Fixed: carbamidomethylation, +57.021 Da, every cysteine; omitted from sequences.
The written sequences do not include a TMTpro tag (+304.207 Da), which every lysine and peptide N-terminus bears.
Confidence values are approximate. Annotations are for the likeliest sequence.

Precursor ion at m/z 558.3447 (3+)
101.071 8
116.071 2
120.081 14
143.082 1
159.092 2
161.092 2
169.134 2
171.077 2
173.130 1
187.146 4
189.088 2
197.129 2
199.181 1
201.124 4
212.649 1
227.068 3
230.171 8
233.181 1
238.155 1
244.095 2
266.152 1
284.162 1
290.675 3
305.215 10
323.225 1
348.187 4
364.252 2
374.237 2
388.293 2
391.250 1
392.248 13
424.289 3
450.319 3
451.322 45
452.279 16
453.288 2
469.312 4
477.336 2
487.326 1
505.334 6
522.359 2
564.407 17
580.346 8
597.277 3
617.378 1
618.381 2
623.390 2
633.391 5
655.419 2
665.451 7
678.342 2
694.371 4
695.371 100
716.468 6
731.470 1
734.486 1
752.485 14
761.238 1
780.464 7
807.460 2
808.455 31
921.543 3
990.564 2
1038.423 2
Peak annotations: 451.32 [y1] | 564.41 [y2] | 665.45 [y3] | 752.49 [y4] | 452.28 [b1] | 580.35 [b2] | 695.37 [b3] | 808.46 [b4] | 921.54 [b5] | 734.49 [y4-H2O] | 678.34 [b3-NH3] | 990.56 [b6-H2O] | 424.29 [a1] | 780.46 [a4] | 161.09 [internal ST-CO] | 171.08 [internal ST-H2O] | 173.13 [internal IS-CO] | 189.09 [internal ST] | 201.12 [internal IS] | 244.10 [internal QD] | 101.07 [immonium Q] | 120.08 [immonium F] | 305.22 [intact tag]
Match: FQDLISTIK (secure, 99%)
Modified residues: only the fixed ones
Error: +4.0 ppm
Explained intensity: 73%
Bond coverage: 8 of 8
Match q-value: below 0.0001
Protein: SLIT-ROBO Rho GTPase-activating protein 3 (Srgap3, Q812A2)
Residues: 597-605
Protein's organism: Mus musculus
Observed mass: 1672.012 Da
Residues the ladder does not order: none

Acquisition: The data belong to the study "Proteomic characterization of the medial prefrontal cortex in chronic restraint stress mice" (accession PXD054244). Organism of origin: Mus musculus. Conditions of this sample: material: medial prefrontal cortex. The protease here was trypsin. What were the spectra measured on? Orbitrap Fusion Lumos.